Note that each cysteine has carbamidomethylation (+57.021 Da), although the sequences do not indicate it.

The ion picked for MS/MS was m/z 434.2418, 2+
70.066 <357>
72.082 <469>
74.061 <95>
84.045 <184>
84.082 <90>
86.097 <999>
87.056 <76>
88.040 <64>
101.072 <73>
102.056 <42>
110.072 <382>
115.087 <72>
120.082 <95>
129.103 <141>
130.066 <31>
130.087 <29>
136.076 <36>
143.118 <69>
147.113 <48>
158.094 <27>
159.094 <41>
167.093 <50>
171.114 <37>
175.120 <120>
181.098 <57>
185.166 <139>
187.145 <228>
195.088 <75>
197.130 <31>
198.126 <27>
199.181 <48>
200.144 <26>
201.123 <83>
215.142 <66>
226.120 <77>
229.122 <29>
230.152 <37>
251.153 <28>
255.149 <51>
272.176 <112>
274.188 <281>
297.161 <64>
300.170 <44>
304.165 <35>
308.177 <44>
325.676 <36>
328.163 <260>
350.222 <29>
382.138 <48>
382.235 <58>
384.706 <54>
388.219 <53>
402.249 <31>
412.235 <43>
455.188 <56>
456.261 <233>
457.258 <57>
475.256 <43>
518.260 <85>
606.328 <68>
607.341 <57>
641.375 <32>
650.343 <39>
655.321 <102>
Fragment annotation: 175.12 (y1) | 274.19 (y2) | 518.26 (y4) | 655.32 (y5) | 328.16 (y5++) | 384.71 (y6++) | 350.22 (b3) | 158.09 (y1-NH3) | 185.17 (a2) | 251.15 (internal LH) | 382.14 (internal HED) | 72.08 (immonium V) | 84.05 (immonium E-H2O) | 86.10 (immonium L/I) | 88.04 (immonium D) | 102.06 (immonium E) | 110.07 (immonium H)
Top hit: VLHEDVR (highly likely)
PTMs: none
Molecular formula: C37H62N12O12
Calculated mass: 866.4610 Da
Explained intensity: 50%
Cleavages seen: 5 of 6
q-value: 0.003
From protein: Medium-chain acyl-CoA ligase ACSF2, mitochondrial (ACSF2, Q96CM8)
Position in protein: 93-99
Species: Homo sapiens
Measured neutral mass: 866.469 Da

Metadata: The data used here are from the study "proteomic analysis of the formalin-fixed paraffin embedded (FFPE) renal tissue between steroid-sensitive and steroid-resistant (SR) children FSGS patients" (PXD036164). The sample comes from Homo sapiens. Sample conditions: material: kidney biopsy, formalin-fixed paraffin-embedded; clinical group: focal segmental glomerulosclerosis (children). Enzyme: trypsin. Mass spectrometer: Q Exactive HF. Fragmentation method: HCD.